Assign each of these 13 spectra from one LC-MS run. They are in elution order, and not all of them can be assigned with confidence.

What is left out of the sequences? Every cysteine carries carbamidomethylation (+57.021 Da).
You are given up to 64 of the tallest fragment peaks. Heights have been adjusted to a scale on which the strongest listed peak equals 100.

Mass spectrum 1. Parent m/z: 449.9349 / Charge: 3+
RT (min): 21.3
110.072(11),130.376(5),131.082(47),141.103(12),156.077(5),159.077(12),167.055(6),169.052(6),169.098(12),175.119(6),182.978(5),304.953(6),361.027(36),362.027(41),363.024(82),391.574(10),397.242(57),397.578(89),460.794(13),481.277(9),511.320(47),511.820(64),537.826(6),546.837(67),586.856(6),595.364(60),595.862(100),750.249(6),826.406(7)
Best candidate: unassigned

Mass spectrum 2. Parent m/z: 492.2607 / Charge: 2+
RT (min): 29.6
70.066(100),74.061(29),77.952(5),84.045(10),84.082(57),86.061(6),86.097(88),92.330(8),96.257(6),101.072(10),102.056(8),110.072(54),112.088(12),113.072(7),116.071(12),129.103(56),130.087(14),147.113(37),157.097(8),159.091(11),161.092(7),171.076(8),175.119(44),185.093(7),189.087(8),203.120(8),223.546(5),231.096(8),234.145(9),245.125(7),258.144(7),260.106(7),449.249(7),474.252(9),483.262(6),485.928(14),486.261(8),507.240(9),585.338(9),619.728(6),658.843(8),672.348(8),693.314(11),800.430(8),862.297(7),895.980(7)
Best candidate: no reliable match

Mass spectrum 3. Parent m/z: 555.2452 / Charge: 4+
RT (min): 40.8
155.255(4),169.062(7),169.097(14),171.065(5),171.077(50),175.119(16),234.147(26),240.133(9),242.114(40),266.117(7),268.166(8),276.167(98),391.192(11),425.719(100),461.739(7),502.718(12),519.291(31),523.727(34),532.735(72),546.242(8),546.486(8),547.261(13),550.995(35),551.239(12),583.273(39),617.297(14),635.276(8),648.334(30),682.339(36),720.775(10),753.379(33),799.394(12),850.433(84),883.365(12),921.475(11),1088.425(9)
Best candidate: QGEDNSHTQDTEDLEKDTR
Probability correct: 90%
Molecular formula: C86H136N28O41 | Order taken from the database: Q1-E3, D4-L14
Ion assignments: 175.119 (y1); 276.167 (y2); 391.192 (y3); 519.291 (y4); 648.334 (y5); 635.276 (y16^3); 169.062 (b2-17); 720.775 (b13-17^2); 550.995 (p-17^4)

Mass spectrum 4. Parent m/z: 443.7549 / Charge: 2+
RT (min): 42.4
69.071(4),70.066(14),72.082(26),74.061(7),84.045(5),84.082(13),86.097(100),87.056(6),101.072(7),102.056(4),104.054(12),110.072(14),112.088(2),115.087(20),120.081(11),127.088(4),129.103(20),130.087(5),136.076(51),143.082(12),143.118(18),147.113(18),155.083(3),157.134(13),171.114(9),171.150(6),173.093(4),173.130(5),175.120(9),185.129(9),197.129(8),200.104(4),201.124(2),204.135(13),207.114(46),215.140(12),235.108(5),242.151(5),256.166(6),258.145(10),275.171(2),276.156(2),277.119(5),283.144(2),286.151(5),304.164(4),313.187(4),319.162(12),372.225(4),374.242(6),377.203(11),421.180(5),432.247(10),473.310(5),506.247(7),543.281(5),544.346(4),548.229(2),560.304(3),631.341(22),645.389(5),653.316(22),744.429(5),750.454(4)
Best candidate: none found

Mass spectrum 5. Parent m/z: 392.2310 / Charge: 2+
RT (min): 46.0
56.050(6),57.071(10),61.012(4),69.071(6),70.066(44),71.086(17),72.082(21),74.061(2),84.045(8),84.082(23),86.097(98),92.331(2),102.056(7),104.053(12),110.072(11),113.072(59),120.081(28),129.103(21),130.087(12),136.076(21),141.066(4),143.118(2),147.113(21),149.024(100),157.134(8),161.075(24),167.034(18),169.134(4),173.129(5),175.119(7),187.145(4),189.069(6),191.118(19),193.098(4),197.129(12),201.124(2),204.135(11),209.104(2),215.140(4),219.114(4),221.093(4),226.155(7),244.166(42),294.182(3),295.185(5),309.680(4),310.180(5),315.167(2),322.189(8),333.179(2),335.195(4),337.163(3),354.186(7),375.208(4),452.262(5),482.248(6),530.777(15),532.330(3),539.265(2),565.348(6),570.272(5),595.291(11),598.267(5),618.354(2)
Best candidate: no peptide assigned

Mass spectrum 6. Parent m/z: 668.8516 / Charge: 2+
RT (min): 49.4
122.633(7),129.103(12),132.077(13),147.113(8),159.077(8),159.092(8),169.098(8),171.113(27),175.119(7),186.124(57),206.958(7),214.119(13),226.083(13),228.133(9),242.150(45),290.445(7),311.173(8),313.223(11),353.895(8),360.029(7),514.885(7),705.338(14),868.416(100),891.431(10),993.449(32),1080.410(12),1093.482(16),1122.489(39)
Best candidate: VAAVQPPEEGPSR
Probability correct: 60%
Ion assignments: 175.119 (y1); 868.416 (y8); 171.113 (b2); 242.150 (b3)

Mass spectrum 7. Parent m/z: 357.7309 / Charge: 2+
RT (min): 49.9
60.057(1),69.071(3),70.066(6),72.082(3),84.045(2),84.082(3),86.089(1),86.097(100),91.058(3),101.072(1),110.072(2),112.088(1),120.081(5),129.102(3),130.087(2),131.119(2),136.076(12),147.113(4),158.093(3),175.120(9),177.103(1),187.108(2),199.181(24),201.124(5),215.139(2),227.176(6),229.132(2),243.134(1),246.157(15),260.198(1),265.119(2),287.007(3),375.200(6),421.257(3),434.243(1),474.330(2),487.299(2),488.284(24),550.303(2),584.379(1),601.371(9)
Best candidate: no reliable match

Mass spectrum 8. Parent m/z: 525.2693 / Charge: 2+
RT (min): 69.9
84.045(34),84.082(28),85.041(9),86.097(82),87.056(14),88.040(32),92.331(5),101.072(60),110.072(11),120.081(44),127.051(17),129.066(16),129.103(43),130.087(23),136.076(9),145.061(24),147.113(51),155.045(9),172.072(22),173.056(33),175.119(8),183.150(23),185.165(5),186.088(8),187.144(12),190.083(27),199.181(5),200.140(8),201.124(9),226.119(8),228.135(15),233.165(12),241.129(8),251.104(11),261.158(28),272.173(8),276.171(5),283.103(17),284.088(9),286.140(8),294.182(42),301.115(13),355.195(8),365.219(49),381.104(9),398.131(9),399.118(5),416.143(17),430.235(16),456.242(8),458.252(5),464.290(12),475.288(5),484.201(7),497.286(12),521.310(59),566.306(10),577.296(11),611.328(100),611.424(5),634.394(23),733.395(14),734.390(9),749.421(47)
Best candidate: none found

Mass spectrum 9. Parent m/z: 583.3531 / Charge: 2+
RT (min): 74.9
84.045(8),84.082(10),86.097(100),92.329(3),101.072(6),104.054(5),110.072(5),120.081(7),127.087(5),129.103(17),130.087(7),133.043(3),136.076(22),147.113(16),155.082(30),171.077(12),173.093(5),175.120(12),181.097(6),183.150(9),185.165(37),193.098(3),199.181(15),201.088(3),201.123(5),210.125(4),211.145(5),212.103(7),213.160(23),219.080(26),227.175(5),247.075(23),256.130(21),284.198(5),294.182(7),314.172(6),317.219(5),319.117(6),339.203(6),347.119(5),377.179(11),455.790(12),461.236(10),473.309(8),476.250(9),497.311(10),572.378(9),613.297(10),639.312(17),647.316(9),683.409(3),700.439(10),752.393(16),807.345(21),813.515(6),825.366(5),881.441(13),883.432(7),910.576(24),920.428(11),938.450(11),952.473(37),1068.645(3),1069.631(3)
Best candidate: unassigned

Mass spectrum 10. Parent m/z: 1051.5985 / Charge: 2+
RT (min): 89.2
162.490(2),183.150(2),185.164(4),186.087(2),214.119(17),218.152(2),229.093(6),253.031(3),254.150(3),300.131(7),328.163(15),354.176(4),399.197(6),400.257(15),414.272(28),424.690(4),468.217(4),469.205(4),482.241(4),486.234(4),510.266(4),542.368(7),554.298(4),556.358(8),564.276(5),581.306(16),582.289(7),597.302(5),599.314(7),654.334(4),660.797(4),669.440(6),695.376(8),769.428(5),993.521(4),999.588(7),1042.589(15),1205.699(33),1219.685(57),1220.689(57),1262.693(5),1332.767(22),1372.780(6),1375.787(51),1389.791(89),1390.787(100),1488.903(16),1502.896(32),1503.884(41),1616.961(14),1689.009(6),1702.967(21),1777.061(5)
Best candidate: not identified

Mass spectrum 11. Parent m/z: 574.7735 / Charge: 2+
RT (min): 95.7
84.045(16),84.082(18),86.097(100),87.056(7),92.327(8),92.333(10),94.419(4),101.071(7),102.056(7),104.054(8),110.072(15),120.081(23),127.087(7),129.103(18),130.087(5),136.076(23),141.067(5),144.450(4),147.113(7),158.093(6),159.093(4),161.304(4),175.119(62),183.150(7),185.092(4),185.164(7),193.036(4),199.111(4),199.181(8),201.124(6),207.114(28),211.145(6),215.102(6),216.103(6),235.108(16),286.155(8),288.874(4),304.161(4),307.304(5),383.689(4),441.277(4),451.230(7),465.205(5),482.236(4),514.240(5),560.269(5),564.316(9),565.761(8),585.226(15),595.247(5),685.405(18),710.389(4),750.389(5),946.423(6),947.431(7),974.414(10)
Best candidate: none found

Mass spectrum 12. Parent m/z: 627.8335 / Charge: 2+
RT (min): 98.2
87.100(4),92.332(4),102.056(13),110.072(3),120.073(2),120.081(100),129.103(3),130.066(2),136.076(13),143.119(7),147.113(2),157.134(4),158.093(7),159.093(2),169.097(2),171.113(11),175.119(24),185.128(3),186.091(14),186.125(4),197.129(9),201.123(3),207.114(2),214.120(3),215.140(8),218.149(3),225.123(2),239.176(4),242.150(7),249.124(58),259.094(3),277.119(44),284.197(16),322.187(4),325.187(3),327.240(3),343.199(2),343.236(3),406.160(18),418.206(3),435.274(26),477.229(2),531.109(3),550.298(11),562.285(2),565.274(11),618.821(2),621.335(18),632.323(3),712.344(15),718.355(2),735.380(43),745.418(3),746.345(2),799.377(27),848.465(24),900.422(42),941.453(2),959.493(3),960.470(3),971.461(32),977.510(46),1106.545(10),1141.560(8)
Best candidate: TLAGQYSKQMK
Probability correct: 40%
Ion assignments: 147.113 (y1); 621.335 (y5); 215.140 (b2); 343.199 (b4); 977.510 (b9); 129.103 (y1-18); 197.129 (b2-18); 325.187 (b4-18); 959.493 (b9-18); 618.821 (p-18^2); 136.076 (immonium Y)
Further peaks fit a co-eluting peptide: FEELNADLFR [z=2] - 175.119 (y1); 277.119 (b2); 322.187 (y2); 406.160 (b3); 435.274 (y3); 550.298 (y4); 735.380 (y6); 848.465 (y7); 1106.545 (y9)

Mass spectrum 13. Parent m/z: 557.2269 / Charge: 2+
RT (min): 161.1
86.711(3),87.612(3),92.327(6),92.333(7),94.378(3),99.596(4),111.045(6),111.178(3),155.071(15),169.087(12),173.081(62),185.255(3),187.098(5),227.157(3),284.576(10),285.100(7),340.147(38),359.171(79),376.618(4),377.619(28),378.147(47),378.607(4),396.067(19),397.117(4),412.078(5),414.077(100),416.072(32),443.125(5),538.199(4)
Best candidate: no peptide assigned

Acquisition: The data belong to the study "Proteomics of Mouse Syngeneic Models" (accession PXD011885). In terms of species, the sample is from Mus musculus. The sample: strain: EL4; tumor type: T cell lymphoma; extract: membrane-enriched fraction. Digestion: trypsin. The measurements used Q Exactive as the mass spectrometer and HCD for fragmentation.